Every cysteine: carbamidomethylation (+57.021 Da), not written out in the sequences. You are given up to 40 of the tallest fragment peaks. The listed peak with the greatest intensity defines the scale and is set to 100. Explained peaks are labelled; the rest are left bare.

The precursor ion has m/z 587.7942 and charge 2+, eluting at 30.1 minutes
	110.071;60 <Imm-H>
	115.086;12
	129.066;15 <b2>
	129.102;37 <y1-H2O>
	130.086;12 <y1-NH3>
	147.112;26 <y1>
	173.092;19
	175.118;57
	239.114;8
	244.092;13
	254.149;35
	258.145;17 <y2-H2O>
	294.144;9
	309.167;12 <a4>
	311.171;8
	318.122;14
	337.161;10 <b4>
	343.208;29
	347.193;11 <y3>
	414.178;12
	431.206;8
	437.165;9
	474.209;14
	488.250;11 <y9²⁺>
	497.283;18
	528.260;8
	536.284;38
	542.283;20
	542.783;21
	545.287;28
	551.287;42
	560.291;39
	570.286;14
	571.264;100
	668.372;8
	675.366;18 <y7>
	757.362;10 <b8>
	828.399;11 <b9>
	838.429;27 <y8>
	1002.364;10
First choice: GAAHYTGVAAEK [0.99]
Calculated monoisotopic mass: 1173.5778 Da
Mass error: -3.4 ppm
Matched intensity: 32%
Bonds covered: 7 of 11
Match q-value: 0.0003
Residues the ladder does not order: G1-A2, T6-V8, A10-E11

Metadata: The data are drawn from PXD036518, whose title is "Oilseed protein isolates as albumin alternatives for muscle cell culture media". The study tests bulk oilseed protein isolates from rapeseed, cottonseed and soybean as cheap replacements for recombinant albumin in serum-free media for bovine muscle stem cells. The isolates were characterized by shotgun proteomics to relate their protein composition to their function in culture. Recorded for this sample: organism: Brassica napus; material: rapeseed protein isolate; extract: alkaline extraction, acid precipitation, soluble at pH 7.2, ultrafiltration 3 kDa. enzyme=trypsin. Measured on Orbitrap Exploris 480 (HCD).